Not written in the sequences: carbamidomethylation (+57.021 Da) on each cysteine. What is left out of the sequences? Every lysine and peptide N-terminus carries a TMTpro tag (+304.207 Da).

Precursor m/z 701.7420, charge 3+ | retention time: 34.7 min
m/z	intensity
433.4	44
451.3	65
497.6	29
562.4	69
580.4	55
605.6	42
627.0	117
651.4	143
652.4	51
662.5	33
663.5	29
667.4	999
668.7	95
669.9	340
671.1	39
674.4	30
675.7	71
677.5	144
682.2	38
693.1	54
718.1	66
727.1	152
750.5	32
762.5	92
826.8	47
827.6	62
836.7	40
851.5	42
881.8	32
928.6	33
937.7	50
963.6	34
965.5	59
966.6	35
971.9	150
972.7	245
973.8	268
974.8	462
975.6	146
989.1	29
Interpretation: QKEEETVAEK
Probability correct: 99%
Mods: only the fixed ones
Matched intensity: 22%
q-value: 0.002
Measured neutral mass: 2102.204 Da
Marked peaks:
b7++: 727.1
b6++: 677.5
y3: 651.4
b5++: 627.0
b6-H2O++: 668.7
b8++: 762.5
y1: 451.3
y2: 580.4
y3 M+1: 652.4
y5: 851.5
y4: 750.5

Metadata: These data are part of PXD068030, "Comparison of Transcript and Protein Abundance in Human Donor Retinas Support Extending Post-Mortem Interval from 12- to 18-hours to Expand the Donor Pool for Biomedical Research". Sample species: Homo sapiens. Experimental condition: material: retina (macular punch inferior to fovea); mixed in multiplex: post-mortem interval 12 h and 18 h, 7 donors; fraction: high pH fraction 22% acetonitrile. Digest: trypsin. Note that the data were acquired on Orbitrap Eclipse with CID fragmentation. MS2 resolution: low (0.5 m/z tolerance).